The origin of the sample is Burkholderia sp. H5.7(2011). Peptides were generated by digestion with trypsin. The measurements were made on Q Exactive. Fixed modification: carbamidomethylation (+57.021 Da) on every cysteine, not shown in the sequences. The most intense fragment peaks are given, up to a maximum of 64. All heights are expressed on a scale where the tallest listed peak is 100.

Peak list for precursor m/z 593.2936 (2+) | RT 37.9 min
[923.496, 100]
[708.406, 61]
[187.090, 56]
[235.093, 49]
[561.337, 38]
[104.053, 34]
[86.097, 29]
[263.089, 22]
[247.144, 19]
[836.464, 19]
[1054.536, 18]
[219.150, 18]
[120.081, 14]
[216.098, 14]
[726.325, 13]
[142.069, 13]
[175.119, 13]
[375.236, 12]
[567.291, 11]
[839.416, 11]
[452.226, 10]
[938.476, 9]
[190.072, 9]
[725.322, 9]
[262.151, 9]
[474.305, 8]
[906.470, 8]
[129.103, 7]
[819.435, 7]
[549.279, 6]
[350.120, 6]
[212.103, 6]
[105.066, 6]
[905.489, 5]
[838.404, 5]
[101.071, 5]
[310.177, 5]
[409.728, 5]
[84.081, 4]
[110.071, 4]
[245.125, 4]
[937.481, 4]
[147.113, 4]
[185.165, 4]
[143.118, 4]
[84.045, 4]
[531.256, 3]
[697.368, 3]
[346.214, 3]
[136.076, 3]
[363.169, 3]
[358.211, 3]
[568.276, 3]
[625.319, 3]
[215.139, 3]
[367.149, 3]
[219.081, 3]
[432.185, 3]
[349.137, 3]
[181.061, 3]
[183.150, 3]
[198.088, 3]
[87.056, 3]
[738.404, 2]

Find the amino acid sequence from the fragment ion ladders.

In neutral form, the 2+ precursor at m/z 593.2936 has a mass of 1184.573 Da.

y ladder, starting at 19.018 for water plus a proton, read from the C-terminus:
y1 175.119: +156.101 = R
y2 262.151: +87.032 = S
y3 375.236: +113.085 = L/I
y4 474.305: +99.069 = V
y5 561.337: +87.032 = S
y6 708.406: +147.069 = F
y7 836.464: +128.058 = Q
y8 923.496: +87.032 = S
y9 1054.536: +131.040 = M
Taking the last y ion from MH+ leaves 131.04 = M

The b ions, taken from the N-terminus, build up from a proton (1.007):
b2 263.089: +262.082 = a gap (could be D + F, or D + M(+15.99), or M + M, in either order)
b3 350.120: +87.031 = S

MMSQFSVLSR, calculated mass 1184.568 Da, is the peptide that was matched. The ladders do not distinguish L from I.

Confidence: 0.99
Fragment matches: 175.119: y1, 262.151: y2, 375.236: y3, 474.305: y4, 561.337: y5, 708.406: y6, 836.464: y7, 923.496: y8, 1054.536: y9, 263.089: b2, 350.120: b3, 245.125: y2-NH3, 358.211: y3-NH3, 819.435: y7-NH3, 409.728: y7-H2O++, 905.489: y8-H2O, 906.470: y8-NH3, 235.093: a2, 198.088: internal SQ-H2O, 216.098: internal SQ, 219.081: internal MS, 363.169: internal SQF, 84.045: Imm-Q-NH3, 86.097: Imm-L/I, 101.071: Imm-Q, 104.053: Imm-M, 120.081: Imm-F
Probably co-isolated: FVVLGTDGYGR, charge 2, m/z 592.31; its peaks: 247.144: b2, 346.214: b3, 452.226: y4, 725.322: y7, 838.404: y8, 937.481: y9